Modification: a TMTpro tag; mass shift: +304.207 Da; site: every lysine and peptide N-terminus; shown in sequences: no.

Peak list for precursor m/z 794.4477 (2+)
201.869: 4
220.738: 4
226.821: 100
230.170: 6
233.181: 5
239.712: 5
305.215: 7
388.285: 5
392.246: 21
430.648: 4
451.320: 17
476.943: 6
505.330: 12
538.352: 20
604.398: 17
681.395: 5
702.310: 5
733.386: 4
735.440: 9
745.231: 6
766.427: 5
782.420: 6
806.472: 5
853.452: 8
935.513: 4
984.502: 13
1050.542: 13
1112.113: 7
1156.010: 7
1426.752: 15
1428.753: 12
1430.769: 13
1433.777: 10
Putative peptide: SIVMAEDSK
ID confidence: 0.99
Mods: only the fixed ones | Backbone bonds with an ion: 8 of 8 | Organism: Bdellovibrio bacteriovorus | Neutral mass: 1586.881 Da
Annotation: 305.215 is whole tag; 392.246 is b1; 451.320 is y1; 505.330 is b2; 538.352 is y2; 604.398 is b3; 735.440 is b4; 782.420 is y4; 806.472 is b5; 853.452 is y5; 935.513 is b6; 984.502 is y6; 1050.542 is b7

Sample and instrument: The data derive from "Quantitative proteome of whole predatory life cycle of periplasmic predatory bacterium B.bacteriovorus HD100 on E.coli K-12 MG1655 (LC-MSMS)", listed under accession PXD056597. The analysed material came from Bdellovibrio bacteriovorus HD100. The proteins were cleaved with trypsin. Acquired on Orbitrap Fusion Lumos.